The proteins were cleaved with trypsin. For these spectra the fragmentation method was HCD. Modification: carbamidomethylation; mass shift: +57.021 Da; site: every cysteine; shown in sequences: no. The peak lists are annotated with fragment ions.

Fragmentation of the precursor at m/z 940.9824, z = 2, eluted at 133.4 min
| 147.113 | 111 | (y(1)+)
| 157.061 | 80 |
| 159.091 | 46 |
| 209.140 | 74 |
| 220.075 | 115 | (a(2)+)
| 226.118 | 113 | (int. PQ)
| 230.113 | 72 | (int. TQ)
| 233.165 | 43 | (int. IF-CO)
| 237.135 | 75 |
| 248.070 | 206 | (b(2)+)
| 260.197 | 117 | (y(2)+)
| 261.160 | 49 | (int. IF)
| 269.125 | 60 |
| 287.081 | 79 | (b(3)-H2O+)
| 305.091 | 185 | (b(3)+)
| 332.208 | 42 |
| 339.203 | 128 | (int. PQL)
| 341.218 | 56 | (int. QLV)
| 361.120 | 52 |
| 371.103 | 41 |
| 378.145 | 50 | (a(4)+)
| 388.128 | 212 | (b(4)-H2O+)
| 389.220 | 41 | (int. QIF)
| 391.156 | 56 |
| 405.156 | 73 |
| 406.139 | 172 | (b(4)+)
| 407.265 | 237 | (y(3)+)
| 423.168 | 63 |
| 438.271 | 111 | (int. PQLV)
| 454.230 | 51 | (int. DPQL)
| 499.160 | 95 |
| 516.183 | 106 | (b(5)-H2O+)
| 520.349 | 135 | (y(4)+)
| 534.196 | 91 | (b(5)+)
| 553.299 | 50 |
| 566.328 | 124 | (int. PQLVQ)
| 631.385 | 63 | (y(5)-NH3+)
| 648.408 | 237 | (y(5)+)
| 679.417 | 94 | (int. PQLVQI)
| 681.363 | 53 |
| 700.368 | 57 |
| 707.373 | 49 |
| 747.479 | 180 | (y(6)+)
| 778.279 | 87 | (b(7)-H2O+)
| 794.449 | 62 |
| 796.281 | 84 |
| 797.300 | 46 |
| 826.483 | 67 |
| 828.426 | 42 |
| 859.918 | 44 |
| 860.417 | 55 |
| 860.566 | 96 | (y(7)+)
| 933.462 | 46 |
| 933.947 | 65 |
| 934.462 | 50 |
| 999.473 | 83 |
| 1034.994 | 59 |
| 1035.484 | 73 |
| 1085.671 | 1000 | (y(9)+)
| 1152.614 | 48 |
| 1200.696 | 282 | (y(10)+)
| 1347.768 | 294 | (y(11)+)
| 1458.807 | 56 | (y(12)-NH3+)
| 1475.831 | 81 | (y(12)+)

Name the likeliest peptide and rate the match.
CSGTQFDPQLVQIFLK, very strong, 99%

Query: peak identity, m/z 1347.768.
m/z 1347.768 is y(11)+: the last 11 residues (FDPQLVQIFLK), charge 1+.